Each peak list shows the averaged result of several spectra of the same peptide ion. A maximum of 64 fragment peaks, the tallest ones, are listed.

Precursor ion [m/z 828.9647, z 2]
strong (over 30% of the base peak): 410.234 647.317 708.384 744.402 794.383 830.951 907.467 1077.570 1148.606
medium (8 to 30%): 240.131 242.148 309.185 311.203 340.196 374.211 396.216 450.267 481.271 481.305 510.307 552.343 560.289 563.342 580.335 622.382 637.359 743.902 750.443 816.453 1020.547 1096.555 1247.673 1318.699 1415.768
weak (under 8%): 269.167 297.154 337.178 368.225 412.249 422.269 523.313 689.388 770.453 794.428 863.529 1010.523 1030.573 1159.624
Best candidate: AVAPAVAGIIFSWAQR (very high, 99%)
PTMs: none
Elemental formula: C78H121N21O19
Calculated monoisotopic mass: 1655.9148 Da
Intensity explained: 75%
Stretches of unproven order: A1-V2, A14-R16
Annotation:
ion	m/z
y9	1077.57
y13^2	708.38
y7	907.47
y10	1148.61
y6	794.38
y5	647.32
y14^2 iso1	744.40
b5	410.23
b7	580.34
y14^2	743.90
y8	1020.55
y11	1247.67
b8	637.36
b9	750.44
y4	560.29
b3	242.15
APA internal	240.13
y13	1415.77
y3	374.21
a7	552.34
PAVAG internal	396.22
y12	1318.70
b10	863.53

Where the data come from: The sample was prepared from Zea mays. Fragmentation was carried out by CID.